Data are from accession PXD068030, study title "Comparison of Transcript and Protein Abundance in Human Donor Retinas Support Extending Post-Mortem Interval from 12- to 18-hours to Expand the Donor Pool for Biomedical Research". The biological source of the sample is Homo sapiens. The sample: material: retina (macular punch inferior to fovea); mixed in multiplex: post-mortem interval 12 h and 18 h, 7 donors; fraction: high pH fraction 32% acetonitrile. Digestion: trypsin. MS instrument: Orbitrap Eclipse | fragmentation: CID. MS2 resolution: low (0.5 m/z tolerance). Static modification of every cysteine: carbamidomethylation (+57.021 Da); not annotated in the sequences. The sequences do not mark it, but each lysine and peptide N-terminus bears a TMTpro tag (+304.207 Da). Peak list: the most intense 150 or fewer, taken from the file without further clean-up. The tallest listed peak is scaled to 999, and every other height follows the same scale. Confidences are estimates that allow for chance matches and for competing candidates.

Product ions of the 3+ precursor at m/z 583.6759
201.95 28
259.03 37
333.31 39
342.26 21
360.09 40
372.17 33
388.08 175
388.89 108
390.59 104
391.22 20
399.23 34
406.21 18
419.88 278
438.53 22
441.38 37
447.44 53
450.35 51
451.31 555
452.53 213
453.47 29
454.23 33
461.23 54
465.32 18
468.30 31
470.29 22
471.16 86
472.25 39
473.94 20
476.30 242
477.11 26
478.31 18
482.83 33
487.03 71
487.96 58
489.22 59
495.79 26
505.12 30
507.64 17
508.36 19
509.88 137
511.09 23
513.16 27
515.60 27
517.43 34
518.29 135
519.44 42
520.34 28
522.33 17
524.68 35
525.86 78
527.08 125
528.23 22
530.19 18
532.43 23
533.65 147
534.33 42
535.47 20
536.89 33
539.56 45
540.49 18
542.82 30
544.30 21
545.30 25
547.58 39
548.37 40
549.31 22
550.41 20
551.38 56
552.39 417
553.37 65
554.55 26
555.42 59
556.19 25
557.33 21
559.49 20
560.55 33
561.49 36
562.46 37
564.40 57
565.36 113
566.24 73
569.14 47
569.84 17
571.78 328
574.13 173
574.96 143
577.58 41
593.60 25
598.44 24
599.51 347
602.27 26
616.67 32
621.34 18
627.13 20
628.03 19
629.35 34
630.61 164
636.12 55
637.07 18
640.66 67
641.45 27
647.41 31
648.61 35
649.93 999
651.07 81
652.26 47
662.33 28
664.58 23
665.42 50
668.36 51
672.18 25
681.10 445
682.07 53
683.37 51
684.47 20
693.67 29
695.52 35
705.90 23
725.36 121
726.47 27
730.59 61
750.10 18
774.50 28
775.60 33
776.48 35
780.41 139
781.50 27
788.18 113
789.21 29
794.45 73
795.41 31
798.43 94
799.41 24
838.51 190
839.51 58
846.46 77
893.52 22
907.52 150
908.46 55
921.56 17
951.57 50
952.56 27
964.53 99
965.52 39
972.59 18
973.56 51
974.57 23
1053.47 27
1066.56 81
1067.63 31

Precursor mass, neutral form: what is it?
Computed: 1748.006 Da. Method: (m/z − 1.00728) × 3.

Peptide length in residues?
Its length is 10 residues.

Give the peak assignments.
419.88: b5++ | 451.31: y1 | 468.30: b1 | 476.30: b6++ | 533.65: b7++ | 552.39: y2 | 553.37: y2 iso1 | 599.51: b8++ | 649.93: b9++ | 668.36: b3 | 683.37: y3 | 684.47: y3 iso1 | 725.36: b4 | 726.47: b4 iso1 | 780.41: y4-H2O | 781.50: y4-H2O iso1 | 798.43: y4 | 799.41: y4 iso1 | 838.51: b5 | 839.51: b5 iso1 | 951.57: b6 | 952.56: b6 iso1 | 1066.56: b7 | 1067.63: b7 iso1

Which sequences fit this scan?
{"YSIGLLDMTK": 0.99}